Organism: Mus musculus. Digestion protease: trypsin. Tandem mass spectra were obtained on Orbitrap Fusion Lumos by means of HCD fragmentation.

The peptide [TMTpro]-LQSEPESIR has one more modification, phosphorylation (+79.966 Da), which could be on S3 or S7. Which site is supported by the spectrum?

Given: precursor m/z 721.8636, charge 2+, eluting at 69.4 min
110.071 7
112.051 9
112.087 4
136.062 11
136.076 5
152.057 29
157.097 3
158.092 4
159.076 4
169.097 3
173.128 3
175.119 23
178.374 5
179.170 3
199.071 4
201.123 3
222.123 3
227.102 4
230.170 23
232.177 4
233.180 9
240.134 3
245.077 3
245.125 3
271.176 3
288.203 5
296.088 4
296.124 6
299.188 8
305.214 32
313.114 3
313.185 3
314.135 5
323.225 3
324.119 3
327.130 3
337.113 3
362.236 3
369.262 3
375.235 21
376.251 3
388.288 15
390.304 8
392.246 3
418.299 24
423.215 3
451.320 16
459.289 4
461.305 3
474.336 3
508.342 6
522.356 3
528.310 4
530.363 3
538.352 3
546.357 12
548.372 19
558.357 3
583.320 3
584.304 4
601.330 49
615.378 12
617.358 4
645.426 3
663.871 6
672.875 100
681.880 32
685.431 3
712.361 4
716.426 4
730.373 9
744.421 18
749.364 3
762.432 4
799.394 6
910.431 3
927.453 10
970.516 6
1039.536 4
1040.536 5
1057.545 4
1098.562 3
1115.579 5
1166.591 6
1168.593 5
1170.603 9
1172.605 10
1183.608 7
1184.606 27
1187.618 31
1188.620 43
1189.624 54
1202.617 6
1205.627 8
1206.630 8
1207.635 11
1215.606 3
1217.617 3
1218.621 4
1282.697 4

There is a fit between y3 at 375.235, y5 at 601.330 and y6 at 730.373 and S3, and none between y3 at 375.235, y5 at 601.330 and y6 at 730.373 and S7. The modified residue is S3: [TMTpro]-LQS[Phospho]EPESIR.

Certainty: 0.99
Fragment assignments: 112.087 is immonium R-NH3, 158.092 is y1-NH3, 175.119 is y1, 271.176 is y2-NH3, 288.203 is y2, 296.124 is internal PES-H2O, 305.214 is intact tag, 314.135 is internal PES, 375.235 is y3, 390.304 is a1, 418.299 is b1, 546.357 is b2, 583.320 is y5-H2O, 584.304 is y5-NH3, 601.330 is y5, 615.378 is b3-H3PO4, 672.875 is prec-H3PO4++, 712.361 is y6-H2O, 730.373 is y6, 744.421 is b4-H3PO4, 799.394 is y7-H3PO4, 927.453 is y8-H3PO4, 970.516 is b6-H3PO4, 1057.545 is b7-H3PO4